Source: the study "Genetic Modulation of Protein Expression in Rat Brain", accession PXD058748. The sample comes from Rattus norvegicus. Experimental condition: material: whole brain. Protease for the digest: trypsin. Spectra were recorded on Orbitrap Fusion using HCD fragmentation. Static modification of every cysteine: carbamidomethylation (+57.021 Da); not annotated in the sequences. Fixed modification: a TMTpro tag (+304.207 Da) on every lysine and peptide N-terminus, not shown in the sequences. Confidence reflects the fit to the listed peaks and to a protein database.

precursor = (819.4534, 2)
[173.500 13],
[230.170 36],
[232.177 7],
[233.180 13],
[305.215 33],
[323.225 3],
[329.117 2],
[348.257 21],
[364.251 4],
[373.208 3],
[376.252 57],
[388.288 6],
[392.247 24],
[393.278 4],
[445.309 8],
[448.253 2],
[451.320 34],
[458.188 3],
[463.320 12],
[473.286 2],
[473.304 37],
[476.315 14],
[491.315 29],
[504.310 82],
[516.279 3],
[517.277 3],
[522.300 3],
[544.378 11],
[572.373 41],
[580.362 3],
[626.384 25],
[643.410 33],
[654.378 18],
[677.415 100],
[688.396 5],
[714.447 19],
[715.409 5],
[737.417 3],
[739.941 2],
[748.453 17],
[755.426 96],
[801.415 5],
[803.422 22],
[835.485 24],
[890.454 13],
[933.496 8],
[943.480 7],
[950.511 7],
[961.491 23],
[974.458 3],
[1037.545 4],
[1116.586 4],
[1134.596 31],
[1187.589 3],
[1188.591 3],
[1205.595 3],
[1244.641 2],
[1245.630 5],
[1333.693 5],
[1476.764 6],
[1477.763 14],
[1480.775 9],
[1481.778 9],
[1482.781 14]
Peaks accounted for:
451.320  y1
580.362  y2
677.415  y3
748.453  y4
835.485  y5
950.511  y6
1037.545  y7
1134.596  y8
376.252  b1
504.310  b2
688.396  b4
803.422  b5
890.454  b6
961.491  b7
1187.589  b9
1116.586  y8-H2O
1244.641  y9-H2O
1245.630  y9-NH3
943.480  b7-H2O
348.257  a1
476.315  a2
933.496  a7
458.188  PSDSA internal
305.215  whole tag
1188.591  b9 isotope
Match: AQPSDSAPEK, probability 0.99
Modified residues: only the fixed ones
Elemental formula: C58[13C]14H118N14[15N]4O24
Monoisotopic mass: 1636.8917 Da
Error: +0.3 ppm
Matched intensity: 50%
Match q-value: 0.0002
Order taken from the database: none